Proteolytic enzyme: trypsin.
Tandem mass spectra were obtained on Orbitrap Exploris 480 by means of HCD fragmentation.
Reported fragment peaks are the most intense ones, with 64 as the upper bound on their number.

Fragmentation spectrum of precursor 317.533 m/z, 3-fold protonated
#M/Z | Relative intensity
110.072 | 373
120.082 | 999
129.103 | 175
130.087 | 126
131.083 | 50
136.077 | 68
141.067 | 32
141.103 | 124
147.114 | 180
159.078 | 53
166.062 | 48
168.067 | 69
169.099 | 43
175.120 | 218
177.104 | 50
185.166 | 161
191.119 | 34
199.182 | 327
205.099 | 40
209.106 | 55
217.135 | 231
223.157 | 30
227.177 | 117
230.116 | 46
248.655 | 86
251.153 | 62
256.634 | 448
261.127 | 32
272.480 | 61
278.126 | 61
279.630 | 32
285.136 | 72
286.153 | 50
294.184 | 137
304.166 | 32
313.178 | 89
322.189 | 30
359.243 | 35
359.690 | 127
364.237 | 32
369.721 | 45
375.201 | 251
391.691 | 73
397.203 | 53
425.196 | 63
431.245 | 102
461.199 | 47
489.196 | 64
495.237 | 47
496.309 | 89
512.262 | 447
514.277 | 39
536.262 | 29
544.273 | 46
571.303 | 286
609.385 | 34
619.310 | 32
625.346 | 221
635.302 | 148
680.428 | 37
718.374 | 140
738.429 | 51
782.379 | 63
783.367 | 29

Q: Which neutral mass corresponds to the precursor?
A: The calculation (m/z − 1.00728) × 3 returns 949.577 Da.

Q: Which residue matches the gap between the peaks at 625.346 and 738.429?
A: The spacing of 113.083 matches leucine or isoleucine (L/I), whose residue mass is 113.084.

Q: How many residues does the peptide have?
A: Number of residues: 8.

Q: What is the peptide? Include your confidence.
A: VLLIHAER - confident

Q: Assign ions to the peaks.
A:
110.072 imm H
175.120 y1
185.166 a2
256.634 y4(2+)
286.153 y2-H2O
304.166 y2
313.178 y5(2+)
322.189 IHA internal
364.237 LIH internal
369.721 y6(2+)
375.201 y3
495.237 y4-NH3
512.262 y4
625.346 y5
738.429 y6

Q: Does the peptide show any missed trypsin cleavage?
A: No missed sites.

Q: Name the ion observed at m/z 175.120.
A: For m/z 175.120, the assignment is y1: the last residue (R), charge 1+.

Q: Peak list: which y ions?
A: y1, y2, y3, y4, y5 and y6.

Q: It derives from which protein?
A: Uncharacterized protein (A0A8R2R075), residues 169 to 176 (not unique: other genes encoding it, 1).